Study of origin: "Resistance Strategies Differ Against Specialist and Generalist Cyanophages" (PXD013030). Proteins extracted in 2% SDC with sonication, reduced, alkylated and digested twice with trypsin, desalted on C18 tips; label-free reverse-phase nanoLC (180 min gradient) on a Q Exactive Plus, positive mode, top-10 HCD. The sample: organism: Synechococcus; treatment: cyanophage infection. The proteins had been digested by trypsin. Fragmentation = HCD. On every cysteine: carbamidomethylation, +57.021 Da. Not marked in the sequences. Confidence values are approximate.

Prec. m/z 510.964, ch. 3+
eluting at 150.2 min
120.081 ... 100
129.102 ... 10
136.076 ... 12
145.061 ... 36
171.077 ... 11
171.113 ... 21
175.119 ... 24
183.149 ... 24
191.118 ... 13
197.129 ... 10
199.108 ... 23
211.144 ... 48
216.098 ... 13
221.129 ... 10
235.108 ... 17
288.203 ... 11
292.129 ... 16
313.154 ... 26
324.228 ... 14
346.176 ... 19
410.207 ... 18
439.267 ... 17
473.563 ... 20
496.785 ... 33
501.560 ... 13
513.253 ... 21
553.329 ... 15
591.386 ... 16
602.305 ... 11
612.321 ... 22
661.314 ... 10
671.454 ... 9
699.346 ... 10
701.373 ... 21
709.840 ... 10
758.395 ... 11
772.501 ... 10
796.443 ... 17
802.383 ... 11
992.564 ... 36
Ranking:
1. SGAPLLPVAIVNSHR [0.99]
PTMs: none | Formula: C68H115N21O19 | Matched intensity: 37% | Precursor neutral mass: 1529.870 Da | Order not fixed by the main ion series: S1-G2, P7-V8, A9-I10, N12-H14
Peak labels:
y1 175.119
y4 513.253
y5 612.321
y7 796.443
y9 992.564
y9^2 496.785
y10^2 553.329
y12^3 439.267
b2 145.061
b3 216.098
b4 313.154
internal PLL 324.228
internal PLLPVA 591.386